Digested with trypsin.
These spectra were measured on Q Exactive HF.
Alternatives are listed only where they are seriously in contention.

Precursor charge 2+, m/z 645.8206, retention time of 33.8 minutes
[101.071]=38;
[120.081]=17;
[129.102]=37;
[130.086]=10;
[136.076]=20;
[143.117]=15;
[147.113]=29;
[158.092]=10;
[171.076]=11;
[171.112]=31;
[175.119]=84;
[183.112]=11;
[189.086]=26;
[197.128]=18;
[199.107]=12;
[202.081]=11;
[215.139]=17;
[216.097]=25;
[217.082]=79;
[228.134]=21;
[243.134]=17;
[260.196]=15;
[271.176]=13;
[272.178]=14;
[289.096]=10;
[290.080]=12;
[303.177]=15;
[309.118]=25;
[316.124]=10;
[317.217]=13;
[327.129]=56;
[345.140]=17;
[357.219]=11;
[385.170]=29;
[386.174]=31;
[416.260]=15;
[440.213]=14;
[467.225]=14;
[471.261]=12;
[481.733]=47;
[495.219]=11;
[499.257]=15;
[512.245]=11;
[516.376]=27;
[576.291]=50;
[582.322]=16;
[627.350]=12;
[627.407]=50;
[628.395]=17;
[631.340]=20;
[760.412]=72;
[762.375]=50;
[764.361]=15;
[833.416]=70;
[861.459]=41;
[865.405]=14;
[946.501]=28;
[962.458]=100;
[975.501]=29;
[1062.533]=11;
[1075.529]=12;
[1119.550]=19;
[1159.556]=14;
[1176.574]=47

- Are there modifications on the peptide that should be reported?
  None to report.

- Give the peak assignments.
  Imm-Q (101.071); y1-H2O+ (129.102); y1-NH3+ (130.086); y1+ (147.113); a2+ (189.086); b2+ (217.082); y2+ (260.196); y3+ (317.217); b3-H2O+ (327.129); b3+ (345.140); b4-H2O+ (440.213); y6+ (631.340); y7+ (762.375); y8+ (833.416); y9+ (946.501)

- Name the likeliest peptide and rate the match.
  ESQLAMENAGLK
Probability correct: 0.99

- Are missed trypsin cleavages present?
  Zero missed sites.

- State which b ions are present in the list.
  b2 and b3.

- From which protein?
  Early endosome antigen 1-like (LOC116305142, A0A6P8IUA8, Actinia tenebrosa), residues 265 to 276.

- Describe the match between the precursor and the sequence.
  The computed m/z is 645.8216; the error is therefore -1.5 ppm.